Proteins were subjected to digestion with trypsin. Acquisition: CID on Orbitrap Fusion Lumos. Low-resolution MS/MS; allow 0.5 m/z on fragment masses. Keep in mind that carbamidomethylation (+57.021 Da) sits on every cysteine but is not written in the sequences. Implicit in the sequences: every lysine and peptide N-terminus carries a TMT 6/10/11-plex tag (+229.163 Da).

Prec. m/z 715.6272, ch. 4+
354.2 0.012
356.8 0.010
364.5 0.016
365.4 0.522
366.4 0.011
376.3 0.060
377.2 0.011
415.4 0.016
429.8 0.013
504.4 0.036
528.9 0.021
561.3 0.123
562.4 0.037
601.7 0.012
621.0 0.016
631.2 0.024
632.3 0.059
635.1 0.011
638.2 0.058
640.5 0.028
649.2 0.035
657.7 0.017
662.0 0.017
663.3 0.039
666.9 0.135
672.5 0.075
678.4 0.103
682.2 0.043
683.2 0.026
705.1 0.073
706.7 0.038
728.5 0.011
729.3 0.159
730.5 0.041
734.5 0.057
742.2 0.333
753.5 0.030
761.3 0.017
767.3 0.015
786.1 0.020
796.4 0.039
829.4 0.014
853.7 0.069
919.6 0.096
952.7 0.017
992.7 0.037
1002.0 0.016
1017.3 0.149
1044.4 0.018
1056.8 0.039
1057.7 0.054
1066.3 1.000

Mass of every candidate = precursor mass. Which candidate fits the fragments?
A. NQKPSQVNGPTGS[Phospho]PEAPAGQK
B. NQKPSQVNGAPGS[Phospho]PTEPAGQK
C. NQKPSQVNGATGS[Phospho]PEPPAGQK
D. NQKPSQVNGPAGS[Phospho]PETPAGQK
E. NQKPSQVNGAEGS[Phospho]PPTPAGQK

NQKPSQVNGAPGS[Phospho]PTEPAGQK, option B. Counting the matched b and y ions gives 14 for A, 19 for B, 17 for C, 17 for D and 15 for E.

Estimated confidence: almost certain, 98%
Matched peaks:
* 365.4 = y5^2
* 376.3 = y1
* 377.2 = y1 13C
* 504.4 = y2
* 528.9 = y8^2
* 561.3 = y3
* 562.4 = y3 13C
* 632.3 = y4
* 678.4 = b8^2
* 729.3 = y5
* 730.5 = y5 13C
* 742.2 = b10^2
* 753.5 = y13^2
* 853.7 = b13-H3PO4^2
* 1017.3 = b16-H3PO4^2
* 1066.3 = b16^2